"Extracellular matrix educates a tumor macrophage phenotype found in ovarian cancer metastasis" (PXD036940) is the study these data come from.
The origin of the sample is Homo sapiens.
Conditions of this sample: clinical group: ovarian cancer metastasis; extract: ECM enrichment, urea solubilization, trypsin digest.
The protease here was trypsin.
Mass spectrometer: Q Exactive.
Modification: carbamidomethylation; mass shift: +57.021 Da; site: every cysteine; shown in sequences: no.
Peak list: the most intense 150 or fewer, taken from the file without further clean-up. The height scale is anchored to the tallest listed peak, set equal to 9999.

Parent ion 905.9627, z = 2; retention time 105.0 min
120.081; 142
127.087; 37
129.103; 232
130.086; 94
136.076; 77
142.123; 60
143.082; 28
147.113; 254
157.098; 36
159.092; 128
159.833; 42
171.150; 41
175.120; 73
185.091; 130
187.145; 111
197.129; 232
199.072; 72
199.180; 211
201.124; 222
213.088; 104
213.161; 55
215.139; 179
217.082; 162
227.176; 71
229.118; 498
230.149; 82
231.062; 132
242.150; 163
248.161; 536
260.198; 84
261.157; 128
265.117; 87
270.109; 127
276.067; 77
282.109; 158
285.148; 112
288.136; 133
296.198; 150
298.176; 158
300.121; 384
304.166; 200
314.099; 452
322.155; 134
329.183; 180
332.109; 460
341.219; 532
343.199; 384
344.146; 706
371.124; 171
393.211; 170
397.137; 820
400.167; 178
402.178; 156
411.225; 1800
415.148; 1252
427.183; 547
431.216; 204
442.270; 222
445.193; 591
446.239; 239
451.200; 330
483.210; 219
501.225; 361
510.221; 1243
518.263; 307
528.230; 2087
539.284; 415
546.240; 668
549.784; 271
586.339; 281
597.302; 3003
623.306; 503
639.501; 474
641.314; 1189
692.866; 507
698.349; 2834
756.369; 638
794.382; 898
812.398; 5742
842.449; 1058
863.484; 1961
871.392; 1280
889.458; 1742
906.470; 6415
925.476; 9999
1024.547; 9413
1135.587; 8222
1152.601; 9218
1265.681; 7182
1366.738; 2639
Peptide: LN[+0.9840]DTTLQVLNTWYTK, confident
Mods: deamidation on N2 | Theoretical neutral mass: 1809.9149 Da | Precursor error: -2.2 ppm | Matched intensity: 76% | Bond coverage: 13 of 14 | Source protein: Olfactomedin-4 (OLFM4, Q6UX06) | Protein's organism: Homo sapiens
Peak assignments: y1 (147.113), y2 (248.161), y3 (411.225), y4 (597.302), y5 (698.349), y6 (812.398), y7 (925.476), y8 (1024.547), y9 (1152.601), y10 (1265.681), y11 (1366.738), b2 (229.118), b3 (344.146), b4 (445.193), b5 (546.240), y1-H2O (129.103), y1-NH3 (130.086), y2-H2O (230.149), y3-H2O (393.211), y6-H2O (794.382), y9-NH3 (1135.587), b4-H2O (427.183), b5-H2O (528.230), b6-H2O (641.314), a2 (201.124), int(TL-CO) (187.145), int(TL-H2O) (197.129), int(DT-H2O) (199.072), int(VL) (213.161), int(TL) (215.139), int(DT) (217.082), int(N[+0.9840]D) (231.062), int(LQ) (242.150), int(YT) (265.117), int(TW) (288.136), int(N[+0.9840]DT-H2O) (314.099), int(LNT) (329.183), int(N[+0.9840]DT) (332.109), int(LQV) (341.219), int(TLQ) (343.199), int(NTW) (402.178), int(DTTL) (431.216), int(TWY) (451.200), imm(Y) (136.076), imm(W) (159.092)